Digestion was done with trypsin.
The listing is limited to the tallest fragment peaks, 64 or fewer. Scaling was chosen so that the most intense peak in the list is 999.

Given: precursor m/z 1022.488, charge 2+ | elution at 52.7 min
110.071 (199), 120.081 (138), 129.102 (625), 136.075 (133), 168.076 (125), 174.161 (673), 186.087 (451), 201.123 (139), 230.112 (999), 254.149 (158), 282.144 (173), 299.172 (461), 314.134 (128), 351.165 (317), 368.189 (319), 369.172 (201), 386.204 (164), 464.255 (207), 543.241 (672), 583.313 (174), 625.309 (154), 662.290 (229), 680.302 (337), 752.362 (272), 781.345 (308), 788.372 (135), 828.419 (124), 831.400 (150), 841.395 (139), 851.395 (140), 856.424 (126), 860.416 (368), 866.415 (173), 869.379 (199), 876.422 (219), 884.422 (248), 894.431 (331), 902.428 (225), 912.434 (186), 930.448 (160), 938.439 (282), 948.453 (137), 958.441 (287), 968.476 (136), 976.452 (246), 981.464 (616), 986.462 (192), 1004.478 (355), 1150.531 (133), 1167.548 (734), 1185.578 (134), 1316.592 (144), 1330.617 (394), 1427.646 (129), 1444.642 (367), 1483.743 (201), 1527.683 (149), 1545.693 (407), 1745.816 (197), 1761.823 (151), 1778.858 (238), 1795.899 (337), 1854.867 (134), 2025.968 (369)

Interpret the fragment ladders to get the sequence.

The precursor m/z of 1022.488 at charge 2+ translates to a neutral mass of 2042.961 Da.

The y ions, taken from the C-terminus, build up from water plus a proton (19.018):
y2 230.112: +211.094 = a gap that may be N + P (this step gives no order)
y 543.241: +313.129 = residues left unassigned
y 680.302: +137.061 = H
y 781.345: +101.043 = T
y 894.431: +113.086 = L/I
y 981.464: +87.033 = S
y 1167.548: +186.084 = W
y 1330.617: +163.069 = Y
y 1444.642: +114.025 = N
y 1545.693: +101.051 = T
y 1745.816: +200.123 = a gap that may be L/I + S, or T + V (this step gives no order)
Step from the final y ion to the whole peptide (MH+): 298.15 = residues left unassigned

b series, read from the N-terminus, beginning at a proton (1.007):
b2 186.087: +185.080 = a gap that may be A + N, or G + Q (this step gives no order)
b3 299.172: +113.085 = L/I
b4 386.204: +87.032 = S

Across the two ladders, b 386.204 to the complement of y 1545.693: 113.08 = L/I

These steps get as far as {185.080}LSLTNYWSLTH{313.129}{211.094}, leaving the gaps open. Any L could be I.

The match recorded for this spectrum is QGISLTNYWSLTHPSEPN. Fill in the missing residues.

- QG: calculated 185.080, observed 185.080
- PSE: calculated 313.127, observed 313.129
- PN: calculated 211.096, observed 211.094
The peptide's calculated mass is 2042.970 Da.

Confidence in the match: 0.99
Peak assignments: [(230.112, "y2"), (543.241, "y5"), (680.302, "y6"), (781.345, "y7"), (894.431, "y8"), (981.464, "y9"), (1167.548, "y10"), (1330.617, "y11"), (1444.642, "y12"), (1545.693, "y13"), (1745.816, "y15"), (186.087, "b2"), (299.172, "b3"), (386.204, "b4"), (662.290, "y6-H2O"), (876.422, "y8-H2O"), (1427.646, "y12-NH3"), (1527.683, "y13-H2O"), (168.076, "b2-H2O"), (282.144, "b3-NH3"), (368.189, "b4-H2O"), (369.172, "b4-NH3"), (583.313, "b6-NH3"), (860.416, "b8-NH3"), (1483.743, "b13-H2O"), (201.123, "int IS"), (314.134, "int PSE"), (110.071, "imm H"), (136.075, "imm Y")]